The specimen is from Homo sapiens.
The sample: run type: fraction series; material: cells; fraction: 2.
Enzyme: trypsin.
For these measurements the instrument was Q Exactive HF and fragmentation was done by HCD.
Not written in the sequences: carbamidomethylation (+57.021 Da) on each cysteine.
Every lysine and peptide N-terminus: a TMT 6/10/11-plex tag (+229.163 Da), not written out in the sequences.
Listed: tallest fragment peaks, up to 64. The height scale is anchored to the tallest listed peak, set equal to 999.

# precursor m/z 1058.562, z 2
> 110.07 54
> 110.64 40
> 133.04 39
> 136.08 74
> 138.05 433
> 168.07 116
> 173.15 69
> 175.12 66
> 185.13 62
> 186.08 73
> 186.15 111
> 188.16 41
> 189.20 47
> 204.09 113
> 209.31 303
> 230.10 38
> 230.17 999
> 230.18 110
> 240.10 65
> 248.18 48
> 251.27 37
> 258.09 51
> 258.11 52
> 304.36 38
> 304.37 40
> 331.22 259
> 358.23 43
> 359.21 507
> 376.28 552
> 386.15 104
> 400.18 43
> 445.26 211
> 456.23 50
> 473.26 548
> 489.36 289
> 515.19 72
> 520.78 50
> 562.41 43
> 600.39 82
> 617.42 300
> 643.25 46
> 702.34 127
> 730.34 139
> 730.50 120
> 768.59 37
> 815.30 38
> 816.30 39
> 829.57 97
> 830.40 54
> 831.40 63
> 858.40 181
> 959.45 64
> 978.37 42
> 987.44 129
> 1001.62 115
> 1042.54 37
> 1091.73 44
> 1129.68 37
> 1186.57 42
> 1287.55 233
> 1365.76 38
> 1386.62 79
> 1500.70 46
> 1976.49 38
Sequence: ENPCQEQGDVIQIK
Confidence in the match: very strong
Chemical formula: C84[13C]8H152N22[15N]2O30S
Monoisotopic mass: 2115.1036 Da
Cleavages seen: 11 of 13
From protein: Negative elongation factor A (NELFA, Q9H3P2)
Order not shown by the fragments: P3-C4, G8-D9
Labelled peaks: 230.17 is tag ion, 376.28 is y1, 473.26 is b2, 359.21 is b1, 617.42 is y3, 489.36 is y2, 331.22 is a1, 1287.55 is b9, 445.26 is a2, 858.40 is b5, 730.34 is b4, 987.44 is b6, 702.34 is a4, 730.50 is y4, 1001.62 is y7, 386.15 is int(PCQ), 829.57 is y5, 600.39 is y3-NH3, 1386.62 is b10, 515.19 is int(PCQE), 240.10 is int(QE-H2O), 959.45 is a6, 830.40 is a5, 258.11 is int(QE), 258.09 is int(PC), 456.23 is b2-NH3, 643.25 is int(PCQEQ), 400.18 is int(QGDV), 133.04 is imm(C(cam)), 230.10 is int(PC-CO), 1129.68 is y8